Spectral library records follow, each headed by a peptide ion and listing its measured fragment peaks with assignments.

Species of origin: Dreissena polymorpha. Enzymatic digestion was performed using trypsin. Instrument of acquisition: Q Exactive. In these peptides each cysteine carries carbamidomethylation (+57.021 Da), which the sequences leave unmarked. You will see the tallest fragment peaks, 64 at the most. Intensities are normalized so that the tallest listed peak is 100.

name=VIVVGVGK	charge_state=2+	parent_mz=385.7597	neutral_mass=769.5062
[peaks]
	55.055 : 4
	56.050 : 2
	60.045 : 3
	70.066 : 18
	72.081 : 95 [immonium V]
	74.060 : 3
	84.045 : 3
	84.076 : 2
	84.081 : 34 [immonium K-NH3]
	86.097 : 100 [immonium L/I]
	104.053 : 6
	110.071 : 22
	112.087 : 6
	115.086 : 2
	120.081 : 7
	127.087 : 4
	129.102 : 28 [y1-H2O+]
	130.065 : 9
	130.086 : 11 [y1-NH3+]
	132.080 : 2
	136.076 : 5
	143.117 : 2
	147.113 : 15 [y1+]
	157.109 : 2
	159.091 : 16
	170.060 : 4
	171.149 : 6 [int. VV-CO]
	175.119 : 12
	185.165 : 65 [a2+]
	186.124 : 6 [y2-H2O+]
	190.131 : 8
	199.144 : 7 [int. VV]
	201.123 : 5
	204.134 : 29 [y2+]
	213.160 : 22 [b2+]
	214.349 : 2
	214.371 : 2
	216.134 : 3
	234.143 : 9
	242.196 : 2
	253.165 : 2
	256.166 : 16 [int. VVG]
	270.192 : 6
	272.170 : 2
	285.085 : 2
	302.112 : 5
	303.202 : 8 [y3+]
	312.229 : 2 [b3+]
	313.186 : 2 [int. VGVG]
	327.239 : 6
	347.226 : 3
	355.234 : 2 [int. VVGV]
	360.224 : 22 [y4+]
	379.255 : 5
	389.241 : 2
	404.216 : 10
	407.193 : 2
	407.250 : 20
	459.292 : 14 [y5+]
	462.260 : 3
	478.324 : 6
	506.321 : 5
	558.360 : 23 [y6+]
	671.443 : 2 [y7+]
Probability: 99%

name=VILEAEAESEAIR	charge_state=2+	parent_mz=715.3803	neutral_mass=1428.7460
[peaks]
	102.055 : 2 [immonium E]
	110.072 : 19
	120.081 : 7
	127.087 : 6
	129.102 : 10
	136.075 : 5
	147.113 : 2
	158.093 : 2 [y1-NH3+]
	164.118 : 4
	173.092 : 5 [int. EA-CO]
	175.119 : 22 [y1+]
	183.076 : 2 [int. EA-H2O]
	183.148 : 2
	185.128 : 7 [int. AI]
	185.165 : 100 [a2+]
	197.128 : 2
	199.181 : 8 [int. IL-CO]
	201.087 : 12 [int. EA]
	209.140 : 23
	213.160 : 91 [b2+]
	214.274 : 4
	215.139 : 20 [int. LE-CO]
	226.119 : 6
	227.176 : 8 [int. IL]
	229.118 : 2
	237.135 : 10
	243.134 : 30 [int. LE]
	261.159 : 2
	272.124 : 2 [int. AEA]
	281.221 : 5
	288.204 : 5 [y2+]
	300.155 : 5
	314.171 : 18 [int. LEA]
	326.243 : 15 [b3+]
	330.129 : 4 [int. EAE]
	332.208 : 5
	342.205 : 7
	354.177 : 4
	356.215 : 5 [int. ILE]
	359.240 : 12 [y3+]
	385.244 : 2
	413.238 : 7
	443.215 : 4 [int. LEAE]
	455.284 : 5 [b4+]
	488.282 : 5 [y4+]
	550.300 : 2
	575.314 : 28 [y5+]
	649.371 : 4
	686.359 : 2
	704.355 : 25 [y6+]
	725.867 : 2
	775.394 : 58 [y7+]
	856.425 : 2
	886.432 : 8 [y8-H2O+]
	887.418 : 2
	904.435 : 53 [y8+]
	947.480 : 2
	975.473 : 88 [y9+]
	998.483 : 2
	1041.485 : 2
	1086.507 : 10 [y10-H2O+]
	1104.517 : 58 [y10+]
	1217.599 : 71 [y11+]
	1450.720 : 2
Probability: 99%

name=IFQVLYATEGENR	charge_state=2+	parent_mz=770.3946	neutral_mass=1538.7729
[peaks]
	110.072 : 13
	120.081 : 47 [immonium F]
	127.087 : 21
	129.066 : 8
	129.102 : 40
	130.086 : 7
	136.076 : 33 [immonium Y]
	143.118 : 4
	147.112 : 9
	158.093 : 4 [y1-NH3+]
	169.097 : 8
	171.113 : 4
	173.128 : 4
	175.119 : 38 [y1+]
	183.113 : 9
	183.149 : 4
	185.165 : 4 [int. VL-CO]
	187.070 : 4 [int. EG]
	197.129 : 6
	199.180 : 11
	200.139 : 19 [int. QV-CO]
	201.123 : 7
	211.144 : 7
	213.160 : 8 [int. VL]
	227.175 : 4
	228.134 : 16 [int. QV]
	230.077 : 9
	233.165 : 35 [a2+]
	240.136 : 3
	246.127 : 4
	246.156 : 9
	261.160 : 26 [b2+]
	272.133 : 9 [y2-NH3+]
	276.134 : 34 [int. FQ]
	283.140 : 10
	288.203 : 9
	289.162 : 19 [y2+]
	341.217 : 7 [int. QVL]
	375.202 : 19 [int. FQV]
	389.218 : 66 [b3+]
	391.191 : 4
	454.192 : 14
	460.290 : 7 [a4+]
	475.227 : 26 [y4+]
	488.291 : 12 [b4+]
	504.278 : 8 [int. QVLY]
	575.321 : 7
	604.268 : 12 [y5+]
	633.316 : 10
	679.131 : 7
	705.312 : 30 [y6+]
	761.416 : 13
	776.352 : 58 [y7+]
	921.411 : 7 [y8-H2O+]
	922.400 : 4
	924.476 : 17
	939.416 : 100 [y8+]
	1034.486 : 7 [y9-H2O+]
	1052.500 : 75 [y9+]
	1087.546 : 4
	1151.566 : 43 [y10+]
	1262.595 : 4 [y11-NH3+]
	1279.636 : 16 [y11+]
	1280.623 : 10
Probability: 99%

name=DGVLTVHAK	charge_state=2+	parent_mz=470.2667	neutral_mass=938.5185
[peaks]
	69.046 : 2
	70.066 : 7
	72.081 : 100 [immonium V]
	74.061 : 9 [immonium T]
	84.045 : 2
	84.081 : 12 [immonium K-NH3]
	86.060 : 8
	86.097 : 30 [immonium L/I]
	88.040 : 5 [a1+]
	101.072 : 3
	110.072 : 20 [immonium H]
	113.071 : 13
	120.081 : 2
	127.050 : 2
	129.102 : 16 [y1-H2O+]
	130.086 : 2 [y1-NH3+]
	131.082 : 15
	136.076 : 15
	141.066 : 14
	145.060 : 8 [a2+]
	147.113 : 4 [y1+]
	158.091 : 4
	159.076 : 10
	171.076 : 8
	173.055 : 16 [b2+]
	175.119 : 15
	184.107 : 4
	185.165 : 5
	187.145 : 4 [int. LT-CO]
	189.088 : 4
	209.104 : 14 [int. HA]
	214.574 : 3
	215.139 : 2 [int. LT]
	217.082 : 2
	218.150 : 9 [y2+]
	226.119 : 5
	237.135 : 5 [int. VH]
	244.129 : 17 [a3+]
	251.103 : 8
	256.093 : 11
	262.151 : 11
	272.124 : 22 [b3+]
	274.104 : 3
	292.129 : 2
	308.173 : 2 [int. VHA]
	338.182 : 10 [y3-NH3+]
	355.208 : 27 [y3+]
	375.235 : 17 [y7-H2O++]
	409.222 : 5 [int. TVHA]
	423.272 : 6
	446.270 : 4
	451.266 : 6 [int. LTVH]
	454.278 : 9 [y4+]
	485.282 : 2
	486.268 : 7
	503.294 : 17
	522.303 : 10
	555.324 : 31 [y5+]
	650.397 : 6 [y6-H2O+]
	666.357 : 20
	668.407 : 43 [y6+]
	723.377 : 10
	781.387 : 18
	782.376 : 2
Probability: 99%

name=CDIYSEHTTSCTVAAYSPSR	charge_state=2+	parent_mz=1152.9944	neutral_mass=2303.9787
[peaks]
	175.119 : 10 [y1+]
	204.086 : 6
	239.112 : 7 [int. HT]
	276.065 : 53 [b2+]
	342.178 : 11 [y3-NH3+]
	354.138 : 5 [int. SEH]
	359.204 : 27 [y3+]
	361.154 : 20 [a3+]
	389.149 : 58 [b3+]
	429.207 : 7 [y4-NH3+]
	446.235 : 33 [y4+]
	552.215 : 9 [b4+]
	609.297 : 22 [y5+]
	639.240 : 5 [b5+]
	680.336 : 28 [y6+]
	750.268 : 7 [b6-H2O+]
	751.374 : 39 [y7+]
	760.348 : 18 [y14-H2O++]
	768.282 : 5 [b6+]
	769.355 : 23 [y14++]
	850.445 : 13 [y8+]
	877.362 : 20
	877.892 : 6
	905.345 : 25 [b7+]
	949.917 : 7 [y17-H2O++]
	951.489 : 18 [y9+]
	958.924 : 15 [y17++]
	962.367 : 5
	978.404 : 5 [a8+]
	988.380 : 7 [b8-H2O+]
	1006.401 : 20 [b8+]
	1006.959 : 5 [y18-NH3++]
	1007.392 : 6
	1015.476 : 14 [y18++]
	1047.504 : 9
	1089.441 : 5 [b9-H2O+]
	1111.518 : 25 [y10+]
	1118.548 : 9
	1126.489 : 6
	1134.983 : 5
	1135.486 : 13
	1143.994 : 26 [p-H2O++]
	1144.962 : 12
	1198.549 : 46 [y11+]
	1261.612 : 6
	1299.599 : 74 [y12+]
	1318.646 : 5
	1356.621 : 6
	1382.616 : 6
	1400.647 : 100 [y13+]
	1437.525 : 5 [b12-H2O+]
	1519.670 : 8
	1536.603 : 7 [b13-H2O+]
	1537.703 : 66 [y14+]
	1554.601 : 8
	1625.652 : 11 [b14+]
	1648.723 : 5 [y15-H2O+]
	1666.749 : 24 [y15+]
	1696.668 : 6
	1697.697 : 5
	1735.767 : 6 [y16-H2O+]
	1753.788 : 39 [y16+]
	1859.765 : 8 [b16+]
	1916.850 : 14 [y17+]
Probability: 99%